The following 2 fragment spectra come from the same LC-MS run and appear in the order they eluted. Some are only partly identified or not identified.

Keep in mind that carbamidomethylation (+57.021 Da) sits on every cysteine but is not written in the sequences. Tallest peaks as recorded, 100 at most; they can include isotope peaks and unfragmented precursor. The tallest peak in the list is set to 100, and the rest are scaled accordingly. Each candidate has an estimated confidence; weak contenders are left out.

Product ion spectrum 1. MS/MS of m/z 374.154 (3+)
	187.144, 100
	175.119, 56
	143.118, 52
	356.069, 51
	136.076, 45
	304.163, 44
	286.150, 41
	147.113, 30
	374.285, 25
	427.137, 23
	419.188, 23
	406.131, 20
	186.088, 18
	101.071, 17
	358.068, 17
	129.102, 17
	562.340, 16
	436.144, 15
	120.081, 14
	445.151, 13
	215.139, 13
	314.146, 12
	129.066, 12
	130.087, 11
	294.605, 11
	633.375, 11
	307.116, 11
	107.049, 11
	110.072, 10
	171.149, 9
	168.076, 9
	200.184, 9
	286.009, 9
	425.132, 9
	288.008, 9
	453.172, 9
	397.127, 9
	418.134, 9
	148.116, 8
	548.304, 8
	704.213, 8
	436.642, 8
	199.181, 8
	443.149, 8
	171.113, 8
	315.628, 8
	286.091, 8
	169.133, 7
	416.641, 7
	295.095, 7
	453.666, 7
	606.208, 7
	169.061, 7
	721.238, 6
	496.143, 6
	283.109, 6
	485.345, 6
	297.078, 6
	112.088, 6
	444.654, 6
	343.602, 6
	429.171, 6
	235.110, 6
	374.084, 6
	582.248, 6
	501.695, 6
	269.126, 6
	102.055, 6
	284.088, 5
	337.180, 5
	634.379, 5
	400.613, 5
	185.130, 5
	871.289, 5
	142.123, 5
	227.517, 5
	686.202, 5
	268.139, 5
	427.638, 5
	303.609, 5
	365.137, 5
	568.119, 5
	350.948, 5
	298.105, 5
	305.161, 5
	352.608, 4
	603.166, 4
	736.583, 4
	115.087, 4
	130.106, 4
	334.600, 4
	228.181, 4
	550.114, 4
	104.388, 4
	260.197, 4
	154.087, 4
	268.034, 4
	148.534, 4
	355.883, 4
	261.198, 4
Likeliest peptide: TLGQDYDER with an aluminium ion in place of three protons (+23.958 Da); the site is not settled (90%)
Source protein: Prohibitin-2 (PHB2, P50085)
Ion assignments:
ion	m/z
y(1)	175.12
y(2)	304.16
y(3)	443.15
y(4)	606.21
y(4)++	303.61
y(5)	721.24
y(7)++	453.67
b(2)	215.14
y(2)-H2O	286.15
y(3)-H2O	425.13
y(4)-H2O++	294.61
y(4)-NH3++	295.10
y(5)-NH3	704.21
y(5)-NH3++	352.61
y(6)-NH3++	416.64
y(7)-H2O++	444.65
y(7)-NH3++	445.15
y(8)-NH3++	501.70
a(2)	187.14
imm. Q	101.07
imm. E	102.06
imm. R-NH3	112.09
imm. Y	136.08

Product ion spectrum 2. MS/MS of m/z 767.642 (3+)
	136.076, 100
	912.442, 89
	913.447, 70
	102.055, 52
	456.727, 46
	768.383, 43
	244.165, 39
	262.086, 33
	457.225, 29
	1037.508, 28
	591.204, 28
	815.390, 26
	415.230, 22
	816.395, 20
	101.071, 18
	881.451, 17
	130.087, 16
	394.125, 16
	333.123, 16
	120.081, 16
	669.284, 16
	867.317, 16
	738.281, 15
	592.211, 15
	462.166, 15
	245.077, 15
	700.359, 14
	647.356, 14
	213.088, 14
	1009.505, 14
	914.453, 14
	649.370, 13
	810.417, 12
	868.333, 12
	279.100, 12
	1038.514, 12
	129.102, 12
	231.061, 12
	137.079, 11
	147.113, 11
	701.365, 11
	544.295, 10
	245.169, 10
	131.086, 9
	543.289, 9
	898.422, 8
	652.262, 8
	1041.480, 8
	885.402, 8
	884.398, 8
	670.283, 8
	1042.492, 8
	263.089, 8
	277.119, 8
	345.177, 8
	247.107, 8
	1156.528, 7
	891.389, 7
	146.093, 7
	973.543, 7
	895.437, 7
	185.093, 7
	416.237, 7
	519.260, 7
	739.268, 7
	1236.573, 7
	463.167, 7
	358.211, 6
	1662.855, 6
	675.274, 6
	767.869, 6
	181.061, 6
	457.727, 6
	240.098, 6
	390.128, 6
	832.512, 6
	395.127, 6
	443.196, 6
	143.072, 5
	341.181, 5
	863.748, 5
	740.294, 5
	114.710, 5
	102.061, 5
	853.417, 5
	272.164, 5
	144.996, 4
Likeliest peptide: unidentified

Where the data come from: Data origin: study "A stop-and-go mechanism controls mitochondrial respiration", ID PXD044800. The sample was obtained from Saccharomyces cerevisiae. The study asks how assembly of respiratory complex IV and ATP synthase (complex V) is coordinated in yeast mitochondria, identifying the protein Mra1 as a brake on complex IV assembly. Mitochondria from wild-type and knockout yeast were analysed by complexome profiling (blue-native gel slices) and by differential label-free proteomics of triplicate mitochondrial preparations. Recorded for this sample: material: mitochondria. Protease used: trypsin. Acquisition instrument: Orbitrap Exploris 480.